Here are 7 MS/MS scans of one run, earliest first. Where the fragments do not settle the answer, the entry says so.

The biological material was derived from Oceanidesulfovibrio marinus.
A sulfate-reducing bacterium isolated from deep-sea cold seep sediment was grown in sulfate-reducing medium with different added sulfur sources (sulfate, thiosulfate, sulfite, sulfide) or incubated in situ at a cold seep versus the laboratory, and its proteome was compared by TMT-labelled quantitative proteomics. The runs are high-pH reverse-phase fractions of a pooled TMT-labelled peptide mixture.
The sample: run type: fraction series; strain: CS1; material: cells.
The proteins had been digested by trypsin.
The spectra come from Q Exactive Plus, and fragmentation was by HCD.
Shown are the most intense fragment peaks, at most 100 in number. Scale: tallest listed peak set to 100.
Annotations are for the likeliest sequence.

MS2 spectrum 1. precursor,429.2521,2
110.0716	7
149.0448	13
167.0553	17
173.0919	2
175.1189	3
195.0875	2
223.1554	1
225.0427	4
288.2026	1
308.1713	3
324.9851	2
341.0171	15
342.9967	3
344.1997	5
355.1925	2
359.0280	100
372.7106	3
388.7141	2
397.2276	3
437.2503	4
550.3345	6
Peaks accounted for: 110.0716 = Imm-H | 175.1189 = y1 | 308.1713 = b3 | 344.1997 = y5^2+ | 372.7106 = y6^2+ | 437.2503 = y3 | 550.3345 = y4
Peptide candidates: {"LGHLVYR": 0.90}
Monoisotopic mass: 856.4919 Da
Backbone bonds with an ion: 5 of 6
Residues whose order the peaks leave open: V5-Y6

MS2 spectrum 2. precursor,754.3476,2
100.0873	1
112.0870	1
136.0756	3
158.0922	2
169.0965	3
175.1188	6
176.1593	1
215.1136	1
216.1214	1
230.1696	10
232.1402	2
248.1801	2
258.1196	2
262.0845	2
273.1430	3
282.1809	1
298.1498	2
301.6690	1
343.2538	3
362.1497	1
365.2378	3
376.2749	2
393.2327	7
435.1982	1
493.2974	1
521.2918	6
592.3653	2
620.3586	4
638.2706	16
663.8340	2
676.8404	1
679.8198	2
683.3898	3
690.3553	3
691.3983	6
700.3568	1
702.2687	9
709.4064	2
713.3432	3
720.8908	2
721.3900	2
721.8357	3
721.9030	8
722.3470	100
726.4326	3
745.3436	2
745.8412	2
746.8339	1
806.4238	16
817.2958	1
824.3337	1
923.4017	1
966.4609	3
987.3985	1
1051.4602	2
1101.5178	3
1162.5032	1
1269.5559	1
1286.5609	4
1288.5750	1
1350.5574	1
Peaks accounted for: 112.0870 = Imm-R-NH3 | 136.0756 = Imm-Y | 158.0922 = y1-NH3 | 175.1188 = y1 | 215.1136 = y2-NH3 | 230.1696 = cleaved tag | 232.1402 = y2 | 362.1497 = y3-NH3 | 365.2378 = a1 | 393.2327 = b1 | 493.2974 = a2 | 521.2918 = b2 | 592.3653 = a3 | 620.3586 = b3 | 638.2706 = y5-CH4SO | 691.3983 = b4 | 702.2687 = y5 | 722.3470 = precursor-CH4SO^2+ | 745.3436 = precursor-H2O^2+ | 745.8412 = precursor-H2O^2+ M+1 | 806.4238 = b5 | 817.2958 = y6 | 824.3337 = y7-CH4SO | 923.4017 = y8-CH4SO | 966.4609 = b6 | 987.3985 = y8 | 1051.4602 = y9-CH4SO
Peptide candidates: {"[TMT6plex]-YQVAN[Deamidated]C[Carbamidomethyl]YM[Oxidation]GR": 0.99}
Monoisotopic mass: 1506.6798 Da
Backbone bonds with an ion: 8 of 9
Residues whose order the peaks leave open: Y7-M8

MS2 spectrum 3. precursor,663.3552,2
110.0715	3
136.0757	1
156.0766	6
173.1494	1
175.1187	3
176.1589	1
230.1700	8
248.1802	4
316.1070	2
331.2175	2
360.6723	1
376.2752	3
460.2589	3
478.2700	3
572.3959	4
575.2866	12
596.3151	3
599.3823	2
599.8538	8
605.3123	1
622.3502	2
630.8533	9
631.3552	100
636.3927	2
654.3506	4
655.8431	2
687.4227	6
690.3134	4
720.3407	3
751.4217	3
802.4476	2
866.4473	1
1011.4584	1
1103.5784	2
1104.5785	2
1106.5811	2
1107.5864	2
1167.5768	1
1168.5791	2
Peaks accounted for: 230.1700 = cleaved tag | 331.2175 = b1 | 376.2752 = y1 | 460.2589 = b2 | 572.3959 = y3-CH4SO | 575.2866 = b3 | 631.3552 = precursor-CH4SO^2+ | 636.3927 = y3 | 654.3506 = precursor-H2O^2+ | 687.4227 = y4-CH4SO | 690.3134 = b4 | 751.4217 = y4 | 802.4476 = y5-CH4SO | 866.4473 = y5
Peptide candidates: {"[TMT6plex]-TEN[Deamidated]DM[Oxidation]LK[TMT6plex]": 0.99}
Monoisotopic mass: 1324.6950 Da
Backbone bonds with an ion: 5 of 6
Residues whose order the peaks leave open: M5-L6

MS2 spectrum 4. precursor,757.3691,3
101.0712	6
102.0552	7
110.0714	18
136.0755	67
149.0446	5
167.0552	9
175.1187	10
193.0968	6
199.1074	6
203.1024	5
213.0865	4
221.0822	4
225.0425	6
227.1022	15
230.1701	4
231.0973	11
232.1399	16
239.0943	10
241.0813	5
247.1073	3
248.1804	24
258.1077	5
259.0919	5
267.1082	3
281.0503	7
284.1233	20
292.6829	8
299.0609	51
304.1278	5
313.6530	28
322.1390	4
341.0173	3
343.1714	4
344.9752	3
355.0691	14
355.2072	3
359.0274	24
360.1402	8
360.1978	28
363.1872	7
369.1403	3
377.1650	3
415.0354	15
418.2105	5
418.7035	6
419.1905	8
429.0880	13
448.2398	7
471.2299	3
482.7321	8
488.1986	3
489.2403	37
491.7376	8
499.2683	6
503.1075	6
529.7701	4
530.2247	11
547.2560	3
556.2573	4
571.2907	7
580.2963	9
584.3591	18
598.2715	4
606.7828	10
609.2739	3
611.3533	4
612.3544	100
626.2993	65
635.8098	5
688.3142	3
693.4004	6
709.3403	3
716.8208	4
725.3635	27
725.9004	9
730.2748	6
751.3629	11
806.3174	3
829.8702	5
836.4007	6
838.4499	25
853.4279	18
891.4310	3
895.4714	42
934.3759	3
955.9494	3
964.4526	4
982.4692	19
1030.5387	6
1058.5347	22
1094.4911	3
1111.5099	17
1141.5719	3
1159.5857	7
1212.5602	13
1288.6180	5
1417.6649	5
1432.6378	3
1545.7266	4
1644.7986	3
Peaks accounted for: 101.0712 = Imm-Q | 102.0552 = Imm-E | 110.0714 = Imm-H | 136.0755 = Imm-Y | 175.1187 = y1 | 199.1074 = PE-CO internal | 203.1024 = TE-CO internal | 213.0865 = TE-H2O internal | 227.1022 = PE internal | 230.1701 = cleaved tag | 231.0973 = TE internal | 232.1399 = y2 | 241.0813 = EE-H2O internal | 258.1077 = EQ internal | 259.0919 = EE internal | 267.1082 = HE internal | 284.1233 = PEG internal | 304.1278 = GYT-H2O internal | 313.6530 = y5^2+ | 322.1390 = GYT internal | 343.1714 = y3-NH3 | 360.1402 = TEE internal | 360.1978 = y3 | 363.1872 = y6^2+ | 418.2105 = y7-H2O^2+ | 418.7035 = y7-NH3^2+ | 471.2299 = y4-H2O | 482.7321 = y8-H2O^2+ | 488.1986 = TEEQ internal | 489.2403 = y4 | 491.7376 = y8^2+ | 499.2683 = b3 | 547.2560 = y9-H2O^2+ | 556.2573 = y9^2+ | 584.3591 = a4 | 598.2715 = y10-NH3^2+ | 606.7828 = y10^2+ | 609.2739 = y5-NH3 | 612.3544 = b4 | 626.2993 = y5 | 688.3142 = y11^2+ | 716.8208 = y12^2+ | 725.3635 = y6 | 751.3629 = precursor-H2O^3+ | 829.8702 = y14^2+ | 836.4007 = y7-NH3 | 838.4499 = b6 | 853.4279 = y7 | 891.4310 = b14^2+ | 895.4714 = b7 | 955.9494 = b15^2+ | 964.4526 = y8-H2O | 982.4692 = y8 | 1030.5387 = a8 | 1058.5347 = b8 | 1094.4911 = y9-NH3 | 1111.5099 = y9 | 1141.5719 = b9-H2O | 1159.5857 = b9 | 1212.5602 = y10 | 1288.6180 = b10 | 1417.6649 = b11 | 1432.6378 = y12 | 1545.7266 = b12 | 1644.7986 = b13
Peptide candidates: {"[TMT6plex]-Q[Ammonia-loss]TGIPEGYTEEQVHEQGR": 0.70}

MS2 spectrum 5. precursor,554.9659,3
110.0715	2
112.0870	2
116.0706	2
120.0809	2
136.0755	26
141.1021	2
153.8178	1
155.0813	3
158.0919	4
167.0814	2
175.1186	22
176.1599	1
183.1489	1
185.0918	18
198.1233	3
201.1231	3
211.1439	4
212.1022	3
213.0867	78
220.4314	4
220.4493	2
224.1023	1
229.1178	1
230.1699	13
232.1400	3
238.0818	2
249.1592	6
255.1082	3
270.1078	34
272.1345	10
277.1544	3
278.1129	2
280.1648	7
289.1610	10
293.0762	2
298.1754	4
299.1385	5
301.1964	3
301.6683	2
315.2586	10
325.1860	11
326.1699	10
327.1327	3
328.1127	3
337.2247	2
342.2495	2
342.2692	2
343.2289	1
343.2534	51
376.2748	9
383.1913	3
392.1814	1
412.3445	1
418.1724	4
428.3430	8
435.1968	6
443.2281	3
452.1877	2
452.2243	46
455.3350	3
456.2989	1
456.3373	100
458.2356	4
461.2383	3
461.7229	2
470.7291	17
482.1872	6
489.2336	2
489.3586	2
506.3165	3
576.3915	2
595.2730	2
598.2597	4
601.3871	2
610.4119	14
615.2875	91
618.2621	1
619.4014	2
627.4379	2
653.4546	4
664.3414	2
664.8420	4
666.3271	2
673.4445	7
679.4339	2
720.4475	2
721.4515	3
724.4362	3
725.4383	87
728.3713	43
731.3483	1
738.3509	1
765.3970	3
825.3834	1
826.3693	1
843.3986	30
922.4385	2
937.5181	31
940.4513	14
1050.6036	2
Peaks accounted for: 112.0870 = Imm-R-NH3 | 136.0755 = Imm-Y | 158.0919 = y1-NH3 | 175.1186 = y1 | 230.1699 = cleaved tag | 232.1400 = y2 | 315.2586 = a1 | 343.2534 = b1 | 458.2356 = y4 | 506.3165 = b2 | 601.3871 = b3-H2O | 618.2621 = y5 | 619.4014 = b3 | 720.4475 = b4 | 721.4515 = b4 M+1 | 731.3483 = y6
Peptide candidates: {"[TMT6plex]-LYLTPNLC[Carbamidomethyl]PEGR selected as M+1": 0.40, "[TMT6plex]-LYLTPN[Deamidated]LC[Carbamidomethyl]PEGR": 0.25}
The 1 Da shift has two readings: isotope or deamidation.

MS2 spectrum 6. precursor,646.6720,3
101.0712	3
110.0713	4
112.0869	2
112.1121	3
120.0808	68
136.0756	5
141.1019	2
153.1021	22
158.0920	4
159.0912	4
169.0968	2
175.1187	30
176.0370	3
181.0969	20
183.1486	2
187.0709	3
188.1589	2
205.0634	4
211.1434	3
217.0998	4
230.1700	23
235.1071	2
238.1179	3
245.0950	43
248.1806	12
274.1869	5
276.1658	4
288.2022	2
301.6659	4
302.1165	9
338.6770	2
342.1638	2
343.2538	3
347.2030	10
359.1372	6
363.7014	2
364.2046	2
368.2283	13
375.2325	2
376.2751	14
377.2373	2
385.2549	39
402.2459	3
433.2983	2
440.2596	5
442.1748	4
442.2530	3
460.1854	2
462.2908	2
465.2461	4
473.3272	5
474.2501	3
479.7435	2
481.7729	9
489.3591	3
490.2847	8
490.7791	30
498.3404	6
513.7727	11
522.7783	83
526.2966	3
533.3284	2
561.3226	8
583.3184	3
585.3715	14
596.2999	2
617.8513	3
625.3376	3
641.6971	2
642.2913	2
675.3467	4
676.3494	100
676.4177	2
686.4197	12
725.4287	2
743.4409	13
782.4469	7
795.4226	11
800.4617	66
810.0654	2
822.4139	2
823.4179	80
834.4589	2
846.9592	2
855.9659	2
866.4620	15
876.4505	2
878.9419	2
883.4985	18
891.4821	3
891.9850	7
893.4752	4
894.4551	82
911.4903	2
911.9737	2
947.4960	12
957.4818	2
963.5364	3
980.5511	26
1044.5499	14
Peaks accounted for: 112.0869 = Imm-R-NH3 | 120.0808 = Imm-F | 136.0756 = Imm-Y | 141.1019 = AP-CO internal | 158.0920 = y1-NH3 | 169.0968 = AP internal | 175.1187 = y1 | 183.1486 = IP-CO internal | 187.0709 = AD internal | 205.0634 = M[Oxidation]G internal | 211.1434 = IP internal | 217.0998 = PM[Oxidation]-CO internal | 230.1700 = cleaved tag | 235.1071 = YA internal | 245.0950 = PM[Oxidation] internal | 288.2022 = y2 | 302.1165 = PM[Oxidation]G internal | 359.1372 = PM[Oxidation]GG internal | 368.2283 = y3-NH3 | 385.2549 = y3 | 442.2530 = y9-CH4SO^2+ | 460.1854 = PM[Oxidation]GGT internal | 462.2908 = a2 | 465.2461 = y9-H2O^2+ | 474.2501 = y9^2+ | 490.2847 = b2 | 490.7791 = y10-CH4SO^2+ | 498.3404 = y4 | 513.7727 = y10-H2O^2+ | 522.7783 = y10^2+ | 533.3284 = a3 | 561.3226 = b3 | 585.3715 = y5 | 625.3376 = precursor-CH4SO^3+ | 676.3494 = b4 | 686.4197 = y6 | 725.4287 = y7-H2O | 743.4409 = y7 | 782.4469 = y8-H2O | 795.4226 = a5 | 800.4617 = y8 | 823.4179 = b5 | 866.4620 = a6 | 876.4505 = b6-H2O | 883.4985 = y9-CH4SO | 894.4551 = b6 | 947.4960 = y9 | 980.5511 = y10-CH4SO | 1044.5499 = y10
Peptide candidates: {"[TMT6plex]-PYADFAPM[Oxidation]GGTSIPLR": 0.99}
Monoisotopic mass: 1936.9920 Da
Backbone bonds with an ion: 14 of 15
Residues whose order the peaks leave open: P1-Y2

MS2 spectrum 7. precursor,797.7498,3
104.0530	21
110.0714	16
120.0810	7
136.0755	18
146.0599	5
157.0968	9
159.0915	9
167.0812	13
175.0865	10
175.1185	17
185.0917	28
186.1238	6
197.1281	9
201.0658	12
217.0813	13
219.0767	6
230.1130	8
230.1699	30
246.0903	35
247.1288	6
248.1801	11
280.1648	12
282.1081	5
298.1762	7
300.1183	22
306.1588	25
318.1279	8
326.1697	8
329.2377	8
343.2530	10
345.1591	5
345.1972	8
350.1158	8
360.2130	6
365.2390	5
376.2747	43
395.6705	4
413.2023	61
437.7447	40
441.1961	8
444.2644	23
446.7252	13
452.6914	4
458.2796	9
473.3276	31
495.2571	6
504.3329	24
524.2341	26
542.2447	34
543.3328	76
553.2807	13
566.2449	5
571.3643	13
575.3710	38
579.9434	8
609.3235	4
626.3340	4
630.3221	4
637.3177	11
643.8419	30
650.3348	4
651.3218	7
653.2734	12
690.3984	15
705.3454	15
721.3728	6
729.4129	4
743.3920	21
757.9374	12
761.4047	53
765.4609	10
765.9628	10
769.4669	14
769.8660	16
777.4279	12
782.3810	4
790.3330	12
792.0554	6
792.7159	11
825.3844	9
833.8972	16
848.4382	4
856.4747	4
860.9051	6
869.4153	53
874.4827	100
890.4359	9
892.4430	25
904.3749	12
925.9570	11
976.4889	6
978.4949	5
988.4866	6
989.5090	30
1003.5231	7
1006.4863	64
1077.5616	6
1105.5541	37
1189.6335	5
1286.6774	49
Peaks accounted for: 104.0530 = Imm-M | 157.0968 = PS-CO internal | 159.0915 = Imm-W | 167.0812 = PS-H2O internal | 185.0917 = PS internal | 197.1281 = VP internal | 230.1699 = cleaved tag | 246.0903 = MN internal | 280.1648 = PSI-H2O internal | 282.1081 = DPS-H2O internal | 298.1762 = PSI internal | 300.1183 = DPS internal | 326.1697 = IDP internal | 345.1591 = MNV internal | 345.1972 = b1 | 350.1158 = W[Dioxidation]M internal | 376.2747 = y1 | 413.2023 = PSID internal | 437.7447 = y6^2+ | 444.2644 = b2 | 495.2571 = y7^2+ | 504.3329 = y2 | 543.3328 = b3 | 575.3710 = y3 | 643.8419 = y10^2+ | 690.3984 = y4 | 743.3920 = b4-H2O | 761.4047 = b4 | 777.4279 = y5 | 856.4747 = y6-H2O | 874.4827 = y6 | 892.4430 = b5 | 978.4949 = a6 | 989.5090 = y7 | 1006.4863 = b6 | 1077.5616 = a7 | 1105.5541 = b7 | 1189.6335 = y9 | 1286.6774 = y10
Peptide candidates: {"[TMT6plex]-DVVW[Dioxidation]MNVPSIDPSDAQK[TMT6plex]": 0.85}
Monoisotopic mass: 2390.2194 Da
Backbone bonds with an ion: 15 of 16
Residues whose order the peaks leave open: S9-I10